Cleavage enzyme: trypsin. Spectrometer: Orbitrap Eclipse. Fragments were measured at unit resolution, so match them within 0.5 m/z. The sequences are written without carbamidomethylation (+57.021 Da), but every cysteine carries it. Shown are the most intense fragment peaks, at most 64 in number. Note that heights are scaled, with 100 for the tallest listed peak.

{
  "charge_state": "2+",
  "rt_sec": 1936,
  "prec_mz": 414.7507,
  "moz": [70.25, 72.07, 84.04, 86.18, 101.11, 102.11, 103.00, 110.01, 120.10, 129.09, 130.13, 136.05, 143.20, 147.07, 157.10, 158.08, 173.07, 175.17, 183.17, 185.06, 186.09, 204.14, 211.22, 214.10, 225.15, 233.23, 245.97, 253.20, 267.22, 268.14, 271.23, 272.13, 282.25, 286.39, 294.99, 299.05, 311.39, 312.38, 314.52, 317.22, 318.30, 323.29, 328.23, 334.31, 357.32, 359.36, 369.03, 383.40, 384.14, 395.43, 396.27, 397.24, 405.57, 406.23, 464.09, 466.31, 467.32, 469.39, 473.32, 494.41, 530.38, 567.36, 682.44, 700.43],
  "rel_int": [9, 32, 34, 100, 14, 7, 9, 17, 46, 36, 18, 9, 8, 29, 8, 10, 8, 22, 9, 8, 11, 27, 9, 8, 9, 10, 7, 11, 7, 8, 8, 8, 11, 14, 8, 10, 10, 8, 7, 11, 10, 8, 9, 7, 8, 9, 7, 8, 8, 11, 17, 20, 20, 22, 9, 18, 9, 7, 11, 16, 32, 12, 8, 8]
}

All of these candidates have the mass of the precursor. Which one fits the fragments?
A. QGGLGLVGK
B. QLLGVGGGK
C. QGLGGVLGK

C, which is QGLGGVLGK.

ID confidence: 0.99
Fragment assignments: L/I immonium at 86.18, y1-18 at 129.09, V immonium at 72.07, y6 at 530.38, y1 at 147.07, y2 at 204.14, a1 at 101.11, b2 at 186.09, y5 at 473.32, b3-17 at 282.25, y3 at 317.22, a2 at 158.08, b3 at 299.05, y8 at 700.43, a3 at 271.23